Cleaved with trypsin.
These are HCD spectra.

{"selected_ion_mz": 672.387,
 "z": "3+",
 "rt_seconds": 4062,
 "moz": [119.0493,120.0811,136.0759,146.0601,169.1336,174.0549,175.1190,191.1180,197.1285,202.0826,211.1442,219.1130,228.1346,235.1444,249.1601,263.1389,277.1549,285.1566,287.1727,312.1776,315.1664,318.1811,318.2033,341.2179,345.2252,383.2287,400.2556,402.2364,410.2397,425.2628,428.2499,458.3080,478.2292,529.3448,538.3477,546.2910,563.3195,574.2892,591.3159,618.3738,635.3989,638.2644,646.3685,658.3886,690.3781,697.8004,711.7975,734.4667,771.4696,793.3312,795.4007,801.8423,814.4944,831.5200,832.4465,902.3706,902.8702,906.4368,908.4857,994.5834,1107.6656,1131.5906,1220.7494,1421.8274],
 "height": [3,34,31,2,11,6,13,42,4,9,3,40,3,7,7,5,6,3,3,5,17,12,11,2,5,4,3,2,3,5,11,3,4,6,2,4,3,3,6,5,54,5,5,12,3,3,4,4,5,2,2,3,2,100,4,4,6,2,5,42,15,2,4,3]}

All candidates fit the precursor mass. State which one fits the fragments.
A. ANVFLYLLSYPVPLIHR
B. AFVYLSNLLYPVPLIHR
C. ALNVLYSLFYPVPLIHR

B fits best. Tally of matched b and y ions: 10 for A, 16 for B and 9 for C.

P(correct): 99%
Fragment matches:
y1 175.12
y2 312.18
y3 425.26
y4 538.35
y5 635.40
y5++ 318.20
y6 734.47
y7 831.52
y8 994.58
y9 1107.67
y10 1220.75
y12 1421.83
b2 219.11
b3 318.18
b7 795.40
b8 908.49
y5-NH3 618.37
y7-NH3 814.49
a2 191.12
internal PV-CO 169.13
internal PV 197.13
internal SN 202.08
internal PL 211.14
internal NL 228.13
internal VY-CO 235.14
internal YL-CO 249.16
internal VY 263.14
internal YL 277.15
internal LSN 315.17
internal NLL 341.22
internal LSNL 428.25
internal YLSN 478.23
imm. F 120.08
imm. Y 136.08